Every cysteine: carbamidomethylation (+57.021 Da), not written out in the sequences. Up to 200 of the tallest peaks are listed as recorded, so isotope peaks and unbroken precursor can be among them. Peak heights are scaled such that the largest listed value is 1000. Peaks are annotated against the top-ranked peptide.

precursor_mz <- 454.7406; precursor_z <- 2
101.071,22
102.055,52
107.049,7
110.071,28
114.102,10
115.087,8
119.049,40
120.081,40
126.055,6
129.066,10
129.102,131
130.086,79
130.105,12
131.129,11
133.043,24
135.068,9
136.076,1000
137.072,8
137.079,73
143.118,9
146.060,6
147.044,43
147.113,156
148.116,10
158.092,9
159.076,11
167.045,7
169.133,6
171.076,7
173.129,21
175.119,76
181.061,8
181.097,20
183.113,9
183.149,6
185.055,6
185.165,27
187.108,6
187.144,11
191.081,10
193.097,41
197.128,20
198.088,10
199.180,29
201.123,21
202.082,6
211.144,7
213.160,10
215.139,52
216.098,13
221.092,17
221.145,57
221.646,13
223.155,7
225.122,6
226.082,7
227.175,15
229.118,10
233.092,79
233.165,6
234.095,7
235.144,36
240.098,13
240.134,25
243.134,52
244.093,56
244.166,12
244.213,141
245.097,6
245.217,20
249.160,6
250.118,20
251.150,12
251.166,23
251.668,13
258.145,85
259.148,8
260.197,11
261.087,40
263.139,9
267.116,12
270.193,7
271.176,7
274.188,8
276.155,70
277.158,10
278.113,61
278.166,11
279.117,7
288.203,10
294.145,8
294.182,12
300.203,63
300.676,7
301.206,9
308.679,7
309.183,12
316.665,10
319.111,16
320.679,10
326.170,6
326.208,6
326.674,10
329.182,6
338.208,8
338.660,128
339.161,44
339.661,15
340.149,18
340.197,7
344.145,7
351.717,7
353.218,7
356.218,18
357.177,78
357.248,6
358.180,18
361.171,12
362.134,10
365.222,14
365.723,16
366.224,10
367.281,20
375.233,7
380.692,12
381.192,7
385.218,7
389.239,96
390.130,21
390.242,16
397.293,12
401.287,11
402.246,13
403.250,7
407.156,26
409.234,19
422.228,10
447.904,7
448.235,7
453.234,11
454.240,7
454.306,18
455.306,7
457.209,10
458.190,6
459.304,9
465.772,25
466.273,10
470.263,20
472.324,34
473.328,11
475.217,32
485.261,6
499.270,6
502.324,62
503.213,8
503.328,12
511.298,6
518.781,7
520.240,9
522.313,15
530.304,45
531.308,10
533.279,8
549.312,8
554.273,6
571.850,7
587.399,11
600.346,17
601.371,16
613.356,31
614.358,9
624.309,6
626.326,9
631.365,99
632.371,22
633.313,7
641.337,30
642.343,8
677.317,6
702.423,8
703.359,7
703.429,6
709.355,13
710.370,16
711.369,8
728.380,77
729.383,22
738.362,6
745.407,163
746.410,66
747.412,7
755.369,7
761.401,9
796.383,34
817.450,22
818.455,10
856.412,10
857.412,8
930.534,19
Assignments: E immonium 102.06 | y1-H2O 129.10 | y1-NH3 130.09 | y1-H2O iso1 130.11 | Y immonium 136.08 | Y immonium iso1 137.08 | y1 147.11 | y1 iso1 148.12 | internal LL-CO 199.18 | internal EL-CO 215.14 | internal NE-CO 216.10 | internal EL-H2O 225.12 | internal NE-H2O 226.08 | internal LL 227.18 | internal EL 243.13 | internal NE 244.09 | internal NE iso1 245.10 | a2 250.12 | y2-H2O 258.15 | y2-H2O iso1 259.15 | b2-NH3 261.09 | y2 276.16 | y2 iso1 277.16 | b2 278.11 | b2 iso1 279.12 | internal ELL-H2O 338.21 | internal ELL 356.22 | internal NEL 357.18 | internal NEL iso1 358.18 | y3 389.24 | b3-NH3 390.13 | y3 iso1 390.24 | b3 407.16 | internal NELL 470.26 | internal ELLE 485.26 | y4 502.32 | b4-NH3 503.21 | y4 iso1 503.33 | b4 520.24 | y5-H2O 613.36 | y5-H2O iso1 614.36 | y5 631.37 | y5 iso1 632.37 | y6-NH3 728.38 | y6-NH3 iso1 729.38 | y6 745.41 | y6 iso1 746.41 | y6 iso2 747.41
Match: YNELLEK (confident)
PTMs: none | Molecular formula: C41H65N9O14 | Calculated monoisotopic mass: 907.4651 Da | Precursor error: +1.7 ppm | Share of listed intensity explained: 55% | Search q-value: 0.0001 | Source protein: COP9 signalosome complex subunit 3, putative (EHI_103560, C4LVK0) | Location: 35-41 | Species: Entamoeba histolytica

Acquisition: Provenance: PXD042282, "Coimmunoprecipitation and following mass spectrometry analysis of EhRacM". Sample origin: Entamoeba histolytica HM-1:IMSS. Sample conditions: strain: HM-1:IMSS; material: trophozoites; genotype: empty vector (pEhEx-HA mock); treatment: DSP crosslinking; medium: BIS medium; extract: anti-HA co-immunoprecipitation eluate. The protein sample was treated with trypsin for digestion. The mass spectrometer was Orbitrap Fusion Lumos.